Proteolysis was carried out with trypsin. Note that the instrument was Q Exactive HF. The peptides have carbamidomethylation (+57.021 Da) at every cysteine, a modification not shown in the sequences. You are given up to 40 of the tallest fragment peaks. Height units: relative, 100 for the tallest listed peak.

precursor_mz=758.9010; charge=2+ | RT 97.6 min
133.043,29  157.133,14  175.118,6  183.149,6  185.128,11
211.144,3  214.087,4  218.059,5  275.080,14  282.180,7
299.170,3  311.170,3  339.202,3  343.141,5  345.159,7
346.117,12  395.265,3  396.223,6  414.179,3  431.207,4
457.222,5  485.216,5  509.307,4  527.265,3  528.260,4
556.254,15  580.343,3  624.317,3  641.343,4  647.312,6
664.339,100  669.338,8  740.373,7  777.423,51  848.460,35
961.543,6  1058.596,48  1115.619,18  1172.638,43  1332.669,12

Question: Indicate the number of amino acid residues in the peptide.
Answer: 15 residues.

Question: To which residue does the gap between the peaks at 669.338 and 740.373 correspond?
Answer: The separation is 71.035, consistent with alanine (A) at residue mass 71.037.

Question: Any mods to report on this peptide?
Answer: No, none to report.

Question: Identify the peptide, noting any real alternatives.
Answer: ALCGGPLALPSGTFR
Confidence: 0.99

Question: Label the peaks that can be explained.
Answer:
- 175.118: y_1
- 664.339: y_6
- 777.423: y_7
- 848.460: y_8
- 961.543: y_9
- 1058.596: y_10
- 1115.619: y_11
- 1172.638: y_12
- 1332.669: y_13
- 185.128: b_2
- 345.159: b_3
- 556.254: b_6
- 669.338: b_7
- 740.373: b_8
- 647.312: y_6-NH3
- 157.133: a_2
- 528.260: a_6
- 641.343: a_7
- 183.149: int(PL-CO)
- 211.144: int(PL)
- 218.059: int(CG)
- 275.080: int(CGG)
- 282.180: int(PLA)
- 339.202: int(GPLA)
- 395.265: int(PLAL)
- 133.043: imm. C(cam)

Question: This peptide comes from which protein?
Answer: Deleted in malignant brain tumors 1 protein (Dmbt1, A0A2B4SUF2), residues 326 to 340.

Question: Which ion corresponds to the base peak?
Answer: m/z: 664.339 | Ion: y_6 | Description: the last 6 residues (PSGTFR), charge 1+

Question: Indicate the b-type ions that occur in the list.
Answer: b2, b3, b6, b7 and b8.